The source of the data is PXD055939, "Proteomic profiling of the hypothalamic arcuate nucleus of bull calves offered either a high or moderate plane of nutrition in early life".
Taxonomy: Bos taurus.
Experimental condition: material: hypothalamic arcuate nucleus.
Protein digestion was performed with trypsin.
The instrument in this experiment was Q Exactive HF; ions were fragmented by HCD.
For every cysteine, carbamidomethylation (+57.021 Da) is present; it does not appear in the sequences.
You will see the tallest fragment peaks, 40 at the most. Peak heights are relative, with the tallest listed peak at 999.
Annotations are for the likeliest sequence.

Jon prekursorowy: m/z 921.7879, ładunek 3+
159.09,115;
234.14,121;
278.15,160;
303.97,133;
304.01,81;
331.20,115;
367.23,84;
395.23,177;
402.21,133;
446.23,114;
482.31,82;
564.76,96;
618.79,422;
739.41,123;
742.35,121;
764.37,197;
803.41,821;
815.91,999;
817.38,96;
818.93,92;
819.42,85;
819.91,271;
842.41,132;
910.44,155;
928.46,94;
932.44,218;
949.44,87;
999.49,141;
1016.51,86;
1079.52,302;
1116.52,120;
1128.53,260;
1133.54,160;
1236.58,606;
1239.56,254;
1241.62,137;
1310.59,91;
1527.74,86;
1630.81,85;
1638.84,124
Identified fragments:
234.14  y2
1236.58  y10
618.79  y10++
1630.81  y14
815.91  y14++
949.44  b8
1133.54  b10
1527.74  b14
402.21  y3-H2O
842.41  y15-H2O++
817.38  b7-H2O
1116.52  b10-NH3
395.23  internal-PPTV
159.09  imm W
Putative peptide: EDYNSLINLAPPTVPCGQQVFWSK (confidence 60%)
Precursor neutral mass: 2762.342 Da
Probable second peptide in the scan: AYHEQLSVAEITNACFEPANQM(ox)VK (3+), giving b6 742.35, y7 803.41, b8 928.46, y8 932.44, b9 999.49, y9 1079.52, b10 1128.53, y10 1239.56, b11 1241.62, y11 1310.59